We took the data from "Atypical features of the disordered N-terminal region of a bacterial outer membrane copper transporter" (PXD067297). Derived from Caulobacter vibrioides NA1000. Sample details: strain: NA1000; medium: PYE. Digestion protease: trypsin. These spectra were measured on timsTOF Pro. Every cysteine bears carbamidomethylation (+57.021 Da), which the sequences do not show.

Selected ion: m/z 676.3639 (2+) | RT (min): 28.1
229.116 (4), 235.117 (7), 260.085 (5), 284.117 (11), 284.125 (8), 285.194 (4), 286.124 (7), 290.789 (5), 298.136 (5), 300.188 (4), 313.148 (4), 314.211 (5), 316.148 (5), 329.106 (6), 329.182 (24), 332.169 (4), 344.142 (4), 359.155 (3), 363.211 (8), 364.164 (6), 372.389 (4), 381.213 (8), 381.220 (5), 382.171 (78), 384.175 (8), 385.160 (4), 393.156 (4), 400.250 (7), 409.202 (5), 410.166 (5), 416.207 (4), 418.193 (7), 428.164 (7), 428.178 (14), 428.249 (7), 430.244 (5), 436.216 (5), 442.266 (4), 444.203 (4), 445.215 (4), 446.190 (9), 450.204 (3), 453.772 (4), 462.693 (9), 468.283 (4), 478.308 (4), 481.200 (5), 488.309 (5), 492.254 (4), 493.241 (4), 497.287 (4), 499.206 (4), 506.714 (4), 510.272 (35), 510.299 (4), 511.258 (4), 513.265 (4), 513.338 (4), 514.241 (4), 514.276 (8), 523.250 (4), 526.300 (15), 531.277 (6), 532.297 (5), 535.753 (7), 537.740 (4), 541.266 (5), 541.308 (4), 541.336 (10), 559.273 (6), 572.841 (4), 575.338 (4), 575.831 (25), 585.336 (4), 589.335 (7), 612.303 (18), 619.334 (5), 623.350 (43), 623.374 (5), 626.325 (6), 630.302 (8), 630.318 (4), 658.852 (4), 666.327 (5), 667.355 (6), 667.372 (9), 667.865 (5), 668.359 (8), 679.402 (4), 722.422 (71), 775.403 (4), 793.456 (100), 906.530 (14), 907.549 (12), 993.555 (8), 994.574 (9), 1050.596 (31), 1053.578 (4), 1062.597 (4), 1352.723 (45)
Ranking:
1. DSVGSLAVIKPHE 99%
Modified residues: none | Elemental formula: C59H98N16O20 | Calculated mass: 1350.7143 Da | Error: -0.8 ppm | Share of listed intensity explained: 55% | Backbone bonds with an ion: 9 of 12 | Source protein: Pirin-like protein CC_3178 (CC_3178, P58114) | Residues: 77-89 | Species: Caulobacter vibrioides | Order not fixed by the main ion series: D1-S2, P11-E13
Explained peaks: 235.117 int PH, 284.125 b3-H2O, 329.182 int GSLA, 359.155 b4, 363.211 int KPH, 364.164 y3-H2O, 382.171 y3, 418.193 a5, 428.178 b5-H2O, 446.190 b5, 453.772 y8++, 492.254 y4-H2O, 493.241 y4-NH3, 497.287 y9++, 510.272 y4, 531.277 a6, 541.266 b6-H2O, 559.273 b6, 575.338 y11++, 612.303 b7-H2O, 623.350 y5, 630.302 b7, 667.355 precursor-H2O++, 722.422 y6, 793.456 y7, 906.530 y8, 993.555 y9, 1050.596 y10